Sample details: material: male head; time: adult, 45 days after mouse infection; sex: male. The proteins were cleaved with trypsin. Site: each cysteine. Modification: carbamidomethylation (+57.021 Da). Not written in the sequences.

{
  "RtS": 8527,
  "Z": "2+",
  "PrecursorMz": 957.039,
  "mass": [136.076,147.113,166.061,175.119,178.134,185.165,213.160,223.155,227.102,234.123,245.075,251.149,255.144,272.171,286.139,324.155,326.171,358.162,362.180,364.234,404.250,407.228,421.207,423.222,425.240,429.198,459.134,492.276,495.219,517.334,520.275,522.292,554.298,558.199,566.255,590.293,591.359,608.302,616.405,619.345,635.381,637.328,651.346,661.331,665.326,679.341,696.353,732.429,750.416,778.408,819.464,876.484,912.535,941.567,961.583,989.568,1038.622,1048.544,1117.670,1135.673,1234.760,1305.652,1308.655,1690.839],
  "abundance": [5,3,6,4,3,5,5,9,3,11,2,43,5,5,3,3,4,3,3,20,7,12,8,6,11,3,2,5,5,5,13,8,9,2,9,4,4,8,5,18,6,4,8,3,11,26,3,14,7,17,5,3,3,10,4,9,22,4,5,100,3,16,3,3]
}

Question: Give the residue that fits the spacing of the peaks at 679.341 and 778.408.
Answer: The gap amounts to 99.067; the matching residue is valine (V) at residue mass 99.068.

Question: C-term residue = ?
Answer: Lysine (K)

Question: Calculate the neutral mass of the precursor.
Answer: By the relation M = (m/z − 1.00728) × 2, M is 1912.063 Da.

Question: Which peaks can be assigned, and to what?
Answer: 147.113 (y1) | 185.165 (internal VI-CO) | 213.160 (internal VI) | 223.155 (a2) | 227.102 (internal PE) | 245.075 (internal ED) | 251.149 (b2) | 286.139 (internal DAV) | 324.155 (internal PPE) | 326.171 (internal PEV) | 358.162 (internal LED) | 364.234 (b3) | 404.250 (y4) | 421.207 (internal PPPE) | 423.222 (internal PPEV) | 425.240 (internal PEVV) | 429.198 (internal LEDA) | 495.219 (internal HLED) | 517.334 (y5) | 520.275 (internal PPPEV) | 522.292 (internal PPEVV) | 590.293 (b5-H2O) | 608.302 (b5) | 616.405 (y6) | 619.345 (internal PPPEVV) | 651.346 (a6) | 661.331 (b6-H2O) | 679.341 (b6) | 750.416 (a7) | 778.408 (b7) | 941.567 (y9) | 1038.622 (y10) | 1117.670 (y11-H2O) | 1135.673 (y11)

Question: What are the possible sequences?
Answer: LHLEDAVPPPEVVISGLK
Estimated probability: 0.99

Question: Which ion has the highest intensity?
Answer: m/z 1135.673 corresponds to y11, i.e. the last 11 residues (PPPEVVISGLK), charge 1+.